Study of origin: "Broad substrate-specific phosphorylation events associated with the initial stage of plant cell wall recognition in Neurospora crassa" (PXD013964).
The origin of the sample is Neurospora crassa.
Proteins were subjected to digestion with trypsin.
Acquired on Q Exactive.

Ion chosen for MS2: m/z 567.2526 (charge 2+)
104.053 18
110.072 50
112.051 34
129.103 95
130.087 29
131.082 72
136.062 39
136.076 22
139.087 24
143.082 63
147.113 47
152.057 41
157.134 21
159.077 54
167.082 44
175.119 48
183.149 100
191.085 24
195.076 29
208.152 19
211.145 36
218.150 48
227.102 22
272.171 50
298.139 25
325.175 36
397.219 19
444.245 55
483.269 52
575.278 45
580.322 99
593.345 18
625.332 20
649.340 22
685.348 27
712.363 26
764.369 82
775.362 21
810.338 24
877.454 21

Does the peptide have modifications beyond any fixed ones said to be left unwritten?
Yes. Present: phosphorylation on S5.

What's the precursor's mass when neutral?
Subtract 1.00728 from the m/z and multiply the result by 2: 1132.491 Da.

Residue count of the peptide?
10 residues.

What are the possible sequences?
SALDS(ph)PPNPR
How sure: very high
Also possible: none

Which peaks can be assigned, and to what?
131.082 a2
159.077 b2
175.119 y1
272.171 y2
325.175 y6-H3PO4 2+
483.269 y4
580.322 y5
649.340 y6-H3PO4
877.454 y8-H3PO4

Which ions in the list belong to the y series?
y1, y2, y4 and y5.

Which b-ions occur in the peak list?
b2.